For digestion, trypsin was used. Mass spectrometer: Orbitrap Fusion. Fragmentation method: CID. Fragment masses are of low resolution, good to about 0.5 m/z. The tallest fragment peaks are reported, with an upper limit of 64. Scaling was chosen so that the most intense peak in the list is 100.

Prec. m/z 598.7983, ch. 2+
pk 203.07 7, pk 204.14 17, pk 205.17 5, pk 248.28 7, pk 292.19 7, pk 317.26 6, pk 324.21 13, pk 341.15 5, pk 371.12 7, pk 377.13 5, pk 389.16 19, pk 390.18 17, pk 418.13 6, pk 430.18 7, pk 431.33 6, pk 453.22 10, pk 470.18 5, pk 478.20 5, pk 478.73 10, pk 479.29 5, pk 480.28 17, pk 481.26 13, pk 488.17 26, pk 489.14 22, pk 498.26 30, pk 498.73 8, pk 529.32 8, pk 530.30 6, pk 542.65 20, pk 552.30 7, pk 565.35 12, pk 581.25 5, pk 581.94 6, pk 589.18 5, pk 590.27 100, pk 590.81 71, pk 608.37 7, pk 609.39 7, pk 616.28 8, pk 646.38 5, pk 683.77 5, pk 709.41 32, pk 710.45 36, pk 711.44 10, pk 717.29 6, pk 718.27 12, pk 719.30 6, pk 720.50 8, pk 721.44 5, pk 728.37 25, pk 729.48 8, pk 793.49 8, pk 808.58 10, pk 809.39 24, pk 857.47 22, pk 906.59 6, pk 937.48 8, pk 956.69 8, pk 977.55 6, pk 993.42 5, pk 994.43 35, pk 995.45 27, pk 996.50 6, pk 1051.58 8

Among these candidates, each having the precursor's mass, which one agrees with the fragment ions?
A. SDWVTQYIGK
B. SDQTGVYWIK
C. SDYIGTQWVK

A.

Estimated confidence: confident, 99%
Marked peaks:
b2: 203.07
y2: 204.14
y3: 317.26
b3-H2O: 371.12
b3: 389.16
b4-H2O: 470.18
y4: 480.28
b4: 488.17
y8^2+: 498.26
b5: 589.18
precursor-H2O^2+: 590.27
y5: 608.37
y6: 709.41
b6: 717.29
y7: 808.58
y8-NH3: 977.55
b8: 993.42
y8: 994.43
y8 M+1: 995.45